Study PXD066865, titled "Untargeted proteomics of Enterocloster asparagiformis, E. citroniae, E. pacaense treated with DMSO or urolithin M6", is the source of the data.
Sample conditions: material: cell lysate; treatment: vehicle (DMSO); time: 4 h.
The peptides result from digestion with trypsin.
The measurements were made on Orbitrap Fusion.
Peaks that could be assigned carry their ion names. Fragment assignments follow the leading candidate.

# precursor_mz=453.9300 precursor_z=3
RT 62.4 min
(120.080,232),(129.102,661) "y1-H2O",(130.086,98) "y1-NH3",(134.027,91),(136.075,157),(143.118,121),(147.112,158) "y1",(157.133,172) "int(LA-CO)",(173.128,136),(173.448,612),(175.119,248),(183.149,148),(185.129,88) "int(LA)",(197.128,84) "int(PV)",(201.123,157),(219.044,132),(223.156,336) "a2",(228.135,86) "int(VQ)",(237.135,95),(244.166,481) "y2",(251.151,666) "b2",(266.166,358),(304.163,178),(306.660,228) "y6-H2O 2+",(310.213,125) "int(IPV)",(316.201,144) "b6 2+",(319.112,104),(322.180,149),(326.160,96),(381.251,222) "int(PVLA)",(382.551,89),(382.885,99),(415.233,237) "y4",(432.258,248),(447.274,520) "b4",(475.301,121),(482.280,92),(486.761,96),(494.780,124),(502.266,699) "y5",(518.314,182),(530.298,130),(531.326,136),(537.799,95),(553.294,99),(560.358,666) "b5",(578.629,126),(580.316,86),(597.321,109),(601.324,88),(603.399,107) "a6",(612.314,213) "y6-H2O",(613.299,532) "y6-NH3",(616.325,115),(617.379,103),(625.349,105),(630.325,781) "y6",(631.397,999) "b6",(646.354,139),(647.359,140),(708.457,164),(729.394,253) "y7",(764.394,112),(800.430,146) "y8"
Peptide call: HIPVLAVQSGNPK
ID confidence: high, 99%
PTMs: none
Formula: C61H102N18O17
Monoisotopic mass: 1358.7670 Da
Precursor error: +0.8 ppm
Share of listed intensity explained: 60%
Measured neutral mass: 1358.768 Da
Order not fixed by the main ion series: H1-I2, P3-V4, G10-N11